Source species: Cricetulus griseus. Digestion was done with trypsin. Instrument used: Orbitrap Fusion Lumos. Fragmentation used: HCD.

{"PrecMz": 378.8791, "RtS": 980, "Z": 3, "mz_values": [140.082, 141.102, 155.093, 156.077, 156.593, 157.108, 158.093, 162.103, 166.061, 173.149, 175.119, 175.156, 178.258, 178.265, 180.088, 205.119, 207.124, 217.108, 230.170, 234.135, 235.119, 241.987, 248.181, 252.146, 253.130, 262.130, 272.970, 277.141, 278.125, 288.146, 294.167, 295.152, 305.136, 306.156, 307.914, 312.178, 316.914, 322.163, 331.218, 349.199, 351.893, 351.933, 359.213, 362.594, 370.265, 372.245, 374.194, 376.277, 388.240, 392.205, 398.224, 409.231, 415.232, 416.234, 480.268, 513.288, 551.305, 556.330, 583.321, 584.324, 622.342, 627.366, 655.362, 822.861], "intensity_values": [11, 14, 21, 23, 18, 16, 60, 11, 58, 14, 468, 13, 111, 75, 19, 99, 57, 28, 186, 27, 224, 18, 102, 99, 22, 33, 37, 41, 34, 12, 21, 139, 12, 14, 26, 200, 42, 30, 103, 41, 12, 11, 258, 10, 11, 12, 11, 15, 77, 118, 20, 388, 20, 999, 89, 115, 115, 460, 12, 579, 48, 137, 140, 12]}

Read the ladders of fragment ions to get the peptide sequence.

Converting the precursor at m/z 378.8791 (3+) to neutral mass gives 1133.615 Da.

Beginning at water plus a proton (19.018), read the y ions from the C-terminus:
y1 175.119: +156.101 = R
y2 312.178: +137.059 = H
y3 409.231: +97.053 = P
y4 480.268: +71.037 = A
y5 551.305: +71.037 = A
y6 622.342: +71.037 = A
Difference between MH+ and the last y ion: 512.28 = maybe P + W, after taking off the terminal +229.16; order not shown

For the b series, read from the N-terminus and start from a proton (1.007):
b1 359.213: +358.206 = E with the terminal +229.16
b2 416.234: +57.021 = G
b3 513.288: +97.054 = P
b4 584.324: +71.036 = A
b5 655.362: +71.038 = A

Answer: the peptide is [TMT6plex]-EGPAAAPHR, with calculated mass 1133.614 Da.

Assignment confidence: 0.99
Peak annotations: 175.119 [y1+ +R] | 312.178 [y2+ +H] | 156.593 [y2++] | 409.231 [y3+ +P] | 205.119 [y3++] | 480.268 [y4+ +A] | 551.305 [y5+ +A] | 622.342 [y6+ +A] | 359.213 [b1+ +[TMT6plex]-E] | 416.234 [b2+ +G] | 513.288 [b3+ +P] | 584.324 [b4+ +A] | 655.362 [b5+ +A] | 157.108 [y1-H2O+] | 158.093 [y1-NH3+] | 294.167 [y2-H2O+] | 295.152 [y2-NH3+] | 392.205 [y3-NH3+] | 398.224 [b2-H2O+] | 331.218 [a1+] | 388.240 [a2+] | 556.330 [a4+] | 627.366 [a5+] | 207.124 [internal PH-CO] | 235.119 [internal PH] | 306.156 [internal APH] | 230.170 [cleaved tag]